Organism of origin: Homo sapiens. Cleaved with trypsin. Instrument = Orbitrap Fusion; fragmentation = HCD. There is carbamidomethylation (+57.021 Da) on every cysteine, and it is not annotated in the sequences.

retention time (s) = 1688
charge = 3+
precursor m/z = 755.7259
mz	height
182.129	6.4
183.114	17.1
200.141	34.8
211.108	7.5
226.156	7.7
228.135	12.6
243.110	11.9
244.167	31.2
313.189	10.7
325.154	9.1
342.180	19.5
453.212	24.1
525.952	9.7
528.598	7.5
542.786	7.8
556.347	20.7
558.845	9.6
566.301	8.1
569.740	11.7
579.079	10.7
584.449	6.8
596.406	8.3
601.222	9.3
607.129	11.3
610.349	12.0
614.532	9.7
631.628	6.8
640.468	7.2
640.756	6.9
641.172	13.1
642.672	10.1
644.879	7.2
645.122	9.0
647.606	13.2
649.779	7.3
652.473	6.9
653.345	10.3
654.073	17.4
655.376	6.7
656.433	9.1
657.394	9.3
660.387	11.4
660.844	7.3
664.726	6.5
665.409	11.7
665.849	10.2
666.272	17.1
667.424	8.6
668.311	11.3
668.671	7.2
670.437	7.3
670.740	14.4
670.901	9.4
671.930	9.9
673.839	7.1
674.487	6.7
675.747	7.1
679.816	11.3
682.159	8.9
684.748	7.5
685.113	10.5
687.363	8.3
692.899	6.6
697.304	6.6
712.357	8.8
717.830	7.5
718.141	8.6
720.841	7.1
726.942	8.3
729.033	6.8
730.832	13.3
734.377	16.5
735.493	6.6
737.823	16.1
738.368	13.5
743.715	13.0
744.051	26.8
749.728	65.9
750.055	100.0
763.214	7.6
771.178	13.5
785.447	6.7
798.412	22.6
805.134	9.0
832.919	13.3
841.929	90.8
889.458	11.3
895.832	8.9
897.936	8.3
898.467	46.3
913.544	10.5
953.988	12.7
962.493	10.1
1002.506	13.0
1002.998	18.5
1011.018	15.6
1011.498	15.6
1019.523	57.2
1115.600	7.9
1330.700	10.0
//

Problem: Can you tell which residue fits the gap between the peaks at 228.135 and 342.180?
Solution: Here the gap is 114.045, a match for asparagine (N) with its residue mass of 114.043.

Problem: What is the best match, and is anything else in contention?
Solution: QVNQISGAHNTSDKQTPSKPK (confidence 0.99)

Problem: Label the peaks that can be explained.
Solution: 200.141: a2 | 211.108: b2-NH3 | 226.156: y2-H2O | 228.135: b2 | 243.110: int NQ | 244.167: y2 | 313.189: int PSK | 325.154: b3-NH3 | 342.180: b3 | 453.212: b4-NH3 | 556.347: y5 | 566.301: b5-NH3 | 657.394: y6 | 665.849: y12^2 | 668.311: b13-NH3^2 | 734.377: y13^2 | 749.728: p-H2O^3 | 750.055: p-NH3^3 | 785.447: y7 | 798.412: b8 | 832.919: y16-H2O^2 | 841.929: y16^2 | 889.458: y17-H2O^2 | 898.467: y17^2 | 913.544: y8 | 953.988: y18-NH3^2 | 962.493: y18^2 | 1002.506: b19-H2O^2 | 1002.998: b19-NH3^2 | 1011.018: y19-NH3^2 | 1011.498: b19^2 | 1019.523: y19^2 | 1115.600: y10 | 1330.700: y12